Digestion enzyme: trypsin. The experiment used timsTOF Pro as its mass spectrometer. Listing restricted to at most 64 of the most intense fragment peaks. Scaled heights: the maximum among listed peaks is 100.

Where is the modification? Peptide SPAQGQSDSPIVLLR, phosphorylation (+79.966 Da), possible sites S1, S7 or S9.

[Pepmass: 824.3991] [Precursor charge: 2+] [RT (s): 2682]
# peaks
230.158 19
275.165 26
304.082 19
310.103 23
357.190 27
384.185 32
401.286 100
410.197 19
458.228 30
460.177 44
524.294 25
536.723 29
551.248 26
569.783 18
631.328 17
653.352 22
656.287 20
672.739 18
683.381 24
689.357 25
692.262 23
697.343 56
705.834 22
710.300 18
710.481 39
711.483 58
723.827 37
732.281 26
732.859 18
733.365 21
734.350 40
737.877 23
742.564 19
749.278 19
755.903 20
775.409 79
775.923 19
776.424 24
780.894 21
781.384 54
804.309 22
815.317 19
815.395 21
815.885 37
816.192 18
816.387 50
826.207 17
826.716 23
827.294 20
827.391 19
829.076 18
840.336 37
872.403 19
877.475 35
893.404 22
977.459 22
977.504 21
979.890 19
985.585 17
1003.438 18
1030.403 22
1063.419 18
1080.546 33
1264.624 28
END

Putting the modification on S9 matches b7 at 656.287 and y7 at 877.475; putting it on S7 does not. Localization to S9 is in line with b4 at 384.185, y7 at 877.475 and y11 at 1264.624; localization to S1 is not. It is on S9, making the peptide SPAQGQSDS[Phospho]PIVLLR.

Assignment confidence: fairly high
Not ruled out: SPAQGQS[Phospho]DSPIVLLR [very low]
Identified fragments for the first candidate:
b4 384.185
y3 401.286
b6-H2O 551.248
b7 656.287
y13-H3PO4++ 683.381
y6 710.481
p-H3PO4++ 775.409
y14++ 780.894
p-H2O++ 815.395
p-NH3++ 815.885
p-NH3++ isotope 816.387
b9-H3PO4 840.336
y7 877.475
y11 1264.624